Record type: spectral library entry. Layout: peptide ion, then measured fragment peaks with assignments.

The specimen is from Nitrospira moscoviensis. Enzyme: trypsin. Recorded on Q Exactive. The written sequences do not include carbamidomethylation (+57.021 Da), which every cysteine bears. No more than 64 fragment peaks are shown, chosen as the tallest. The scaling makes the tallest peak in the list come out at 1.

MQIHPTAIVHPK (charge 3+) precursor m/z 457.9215
101.071; 0.02 immonium Q,
101.107; 0.03 immonium K,
104.053; 0.81 immonium M,
110.071; 1.00 immonium H,
129.102; 0.15 y1-H2O,
130.086; 0.03 y1-NH3,
147.112; 0.11 y1,
149.074; 0.17,
166.060; 0.20,
171.112; 0.05 internal PT-CO,
181.096; 0.02 internal PT-H2O,
185.163; 0.07,
196.144; 0.03,
197.128; 0.02,
199.107; 0.04 internal PT,
214.154; 0.05,
223.154; 0.07 internal IH-CO,
224.138; 0.06,
226.154; 0.15 y2-H2O,
234.122; 0.09,
235.117; 0.15 internal HP,
237.134; 0.04 internal VH,
243.078; 0.05 b2-NH3,
244.164; 0.51 y2,
251.149; 0.24 internal IH,
260.105; 0.13 b2,
270.144; 0.04 internal PTA,
279.143; 0.03,
334.186; 0.05 internal VHP,
345.201; 0.02,
350.216; 0.04 internal IVH,
355.232; 0.03,
361.196; 0.09,
362.178; 0.09,
363.212; 0.03 y3-H2O,
379.207; 0.09 internal QIH,
381.223; 0.12 y3,
383.228; 0.06 y7++,
393.259; 0.02,
407.201; 0.02 internal HPTA,
421.254; 0.04 internal AIVH,
431.761; 0.05 y8++,
464.285; 0.02,
480.291; 0.05 y4,
482.303; 0.05,
491.280; 0.05 y9-H2O++,
500.787; 0.02,
510.245; 0.03 b4,
522.302; 0.04,
591.359; 0.06,
593.370; 0.03 y5,
601.344; 0.05,
612.351; 0.04 y11-NH3++,
619.353; 0.18 internal PTAIVH,
631.312; 0.02,
664.412; 0.08 y6,
700.392; 0.03,
701.398; 0.06,
744.394; 0.03,
765.457; 0.08 y7,
843.472; 0.04,
844.489; 0.04,
862.509; 0.27 y8,
864.506; 0.02
Match probability: 99%

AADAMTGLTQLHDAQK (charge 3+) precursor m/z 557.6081
120.080; 0.17,
127.085; 0.13,
129.102; 0.38 y1-H2O,
130.086; 0.28 y1-NH3,
136.075; 0.28,
141.065; 0.07 internal TG-H2O,
143.081; 1.00 b2,
143.116; 0.15 internal GL-CO,
147.112; 0.38 y1,
158.090; 0.12,
159.076; 0.35 internal TG,
160.077; 0.15,
171.112; 0.28 internal GL,
173.127; 0.09,
175.088; 0.13 internal AM-CO,
175.118; 0.67,
181.095; 0.16,
186.123; 0.07,
187.070; 0.36 internal AD,
199.107; 0.20,
203.083; 0.08 internal AM,
205.099; 0.11 internal MT-CO,
229.129; 0.20,
230.111; 0.12 a3,
233.093; 0.15 internal MT,
240.133; 0.07,
253.090; 0.07 internal HD,
257.159; 0.09 y2-H2O,
258.106; 0.93 b3,
258.143; 0.15 y2-NH3,
272.104; 0.10 internal MTG-H2O,
272.159; 0.15 internal TGL,
275.170; 0.08 y2,
283.142; 0.11,
284.146; 0.20,
290.115; 0.12 internal MTG,
296.121; 0.07,
301.149; 0.12 a4,
312.139; 0.12,
318.111; 0.09 internal DAM,
329.143; 0.17 b4,
346.206; 0.19 y3,
366.175; 0.08 internal LHD,
377.197; 0.08,
458.166; 0.10,
461.233; 0.27 y4,
470.742; 0.13 y8++,
540.263; 0.22,
555.795; 0.13 y10++,
595.276; 0.08,
597.312; 0.08 y11-H2O++,
598.290; 0.49 y5,
606.321; 0.12 y11++,
606.823; 0.14 y11++ isotope,
711.379; 0.31 y6,
712.372; 0.10,
822.407; 0.17 y7-NH3,
839.433; 0.12 y7,
915.505; 0.10,
940.480; 0.35 y8,
1017.554; 0.08,
1053.572; 0.09 y9,
1110.573; 0.18 y10,
1211.631; 0.12 y11
Match probability: 99%

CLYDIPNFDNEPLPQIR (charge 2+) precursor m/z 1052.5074
147.112; 0.04,
155.117; 0.05,
159.090; 0.03,
169.059; 0.03,
170.059; 0.09,
175.118; 0.08 y1,
183.112; 0.07,
186.086; 0.05,
212.102; 0.07 internal PN,
226.117; 0.07 internal PQ,
229.099; 0.03,
233.127; 0.02,
246.126; 0.69 a2,
257.094; 0.02,
274.120; 0.53 b2,
279.096; 0.08 internal YD,
288.202; 0.02 y2,
298.138; 0.03,
314.186; 0.05,
315.128; 0.04,
339.202; 0.02 internal LPQ,
342.182; 0.06,
359.171; 0.03 internal PNF,
364.185; 0.02,
389.147; 0.06,
392.180; 0.09 internal LYD,
411.221; 0.03,
437.183; 0.17 b3,
461.200; 0.03,
474.192; 0.04,
496.286; 0.06 y4-NH3,
505.252; 0.02,
513.312; 0.25 y4,
534.200; 0.04 b4-H2O,
535.192; 0.03,
552.209; 0.49 b4,
571.212; 0.02,
620.278; 0.04,
637.296; 0.05 a5,
651.272; 0.02,
665.297; 0.03 b5,
700.262; 0.02,
717.280; 0.05 internal PNFDNE,
720.368; 0.03 y12++,
723.448; 0.31 y6,
852.493; 0.04 y7,
896.445; 0.04,
927.423; 0.02,
949.511; 0.02 y8-NH3,
966.532; 0.24 y8,
1081.553; 0.07 y9,
1228.625; 0.07 y10,
1342.678; 0.05 y11,
1343.659; 0.02,
1421.703; 0.02 y12-H2O,
1422.694; 0.06 y12-NH3,
1433.663; 0.02,
1434.647; 0.02,
1439.720; 1.00 y12,
1552.802; 0.05 y13,
1667.839; 0.04 y14,
1830.884; 0.03 y15,
1831.862; 0.03,
1832.891; 0.02
Match probability: 99%